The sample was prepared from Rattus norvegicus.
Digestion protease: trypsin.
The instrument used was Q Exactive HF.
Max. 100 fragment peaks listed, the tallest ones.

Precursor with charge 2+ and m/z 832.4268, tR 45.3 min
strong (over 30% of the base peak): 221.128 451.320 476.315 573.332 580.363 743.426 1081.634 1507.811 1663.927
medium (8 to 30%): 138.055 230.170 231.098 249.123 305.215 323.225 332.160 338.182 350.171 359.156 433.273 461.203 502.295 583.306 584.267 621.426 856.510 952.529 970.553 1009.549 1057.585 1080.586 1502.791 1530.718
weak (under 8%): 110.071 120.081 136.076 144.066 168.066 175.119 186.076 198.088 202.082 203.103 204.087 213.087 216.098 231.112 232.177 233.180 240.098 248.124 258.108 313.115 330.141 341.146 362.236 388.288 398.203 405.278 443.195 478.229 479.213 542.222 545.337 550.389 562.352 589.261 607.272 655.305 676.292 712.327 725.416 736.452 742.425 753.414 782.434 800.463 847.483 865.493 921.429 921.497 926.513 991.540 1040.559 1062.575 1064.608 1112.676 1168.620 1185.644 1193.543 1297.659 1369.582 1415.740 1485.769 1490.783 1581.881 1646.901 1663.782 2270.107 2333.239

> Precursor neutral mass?
1662.839 Da, found by subtracting 1.00728 from the m/z and multiplying the difference by 2.

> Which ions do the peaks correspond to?
120.081 imm(F), 136.076 imm(Y), 221.128 a2, 231.112 b2-H2O, 249.123 b2, 305.215 tag ion, 330.141 int(QSN), 332.160 b3-H2O, 341.146 int(TEQ-H2O), 350.171 b3, 359.156 int(TEQ), 451.320 y1, 461.203 b4-H2O, 478.229 int(SNIY), 479.213 b4, 562.352 y2-H2O, 580.363 y2, 589.261 b5-H2O, 607.272 b5, 676.292 b6-H2O, 725.416 y3-H2O, 743.426 y3, 856.510 y4, 921.429 b8, 970.553 y5, 1040.559 y6-NH3, 1057.585 y6, 1168.620 y7-NH3, 1185.644 y7, 1297.659 y8-NH3, 1415.740 y9

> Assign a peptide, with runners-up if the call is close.
TFTEQSNIYEK(+304.21)
Estimated confidence: almost certain, 99%
Also possible: none found

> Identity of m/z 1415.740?
The signal at m/z 1415.740 is annotated y9: the last 9 residues (TEQSNIYEK), charge 1+.

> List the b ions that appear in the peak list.
b2, b3, b4, b5 and b8.

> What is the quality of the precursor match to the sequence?
The mass error is -2.1 ppm, as the calculated m/z is 832.4286.